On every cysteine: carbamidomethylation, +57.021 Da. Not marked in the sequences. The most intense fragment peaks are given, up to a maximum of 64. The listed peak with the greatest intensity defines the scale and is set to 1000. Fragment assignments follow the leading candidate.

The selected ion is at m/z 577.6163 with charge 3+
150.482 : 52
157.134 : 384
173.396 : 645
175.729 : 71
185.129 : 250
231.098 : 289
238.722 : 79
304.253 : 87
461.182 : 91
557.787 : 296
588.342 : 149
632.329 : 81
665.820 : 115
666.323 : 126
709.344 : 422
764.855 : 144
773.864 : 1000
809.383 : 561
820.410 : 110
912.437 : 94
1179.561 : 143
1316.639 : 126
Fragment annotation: 773.86 (y14^2); 809.38 (y15^2); 709.34 (y13^2); 157.13 (a2); 557.79 (y10^2); 231.10 (y2); 185.13 (b2); 764.86 (y14-H2O^2); 666.32 (y12^2 M+1); 665.82 (y12^2)
Top hit: LAESSEPRPVAPEHPD, highly likely, 90%
Explained intensity: 67%
Cleavages seen: 6 of 15
Source protein: F0F1 ATP synthase subunit B (FEAC_08010, A0A0D8FYF9)
Organism: Ferrimicrobium acidiphilum
Observed mass: 1729.827 Da

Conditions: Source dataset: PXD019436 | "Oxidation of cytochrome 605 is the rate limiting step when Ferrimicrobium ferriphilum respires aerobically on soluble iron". The sample originates from Ferrimicrobium acidiphilum DSM 19497. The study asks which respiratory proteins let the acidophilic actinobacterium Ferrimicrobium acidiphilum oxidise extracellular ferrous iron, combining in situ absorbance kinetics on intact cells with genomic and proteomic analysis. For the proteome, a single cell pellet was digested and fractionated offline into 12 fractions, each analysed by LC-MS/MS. Sample details: run type: fraction series; strain: DSM 19497; material: cells; fraction: basic reverse phase fraction 02. Cleavage enzyme: trypsin. Mass spectrometer: Orbitrap Fusion. Fragmentation method: HCD.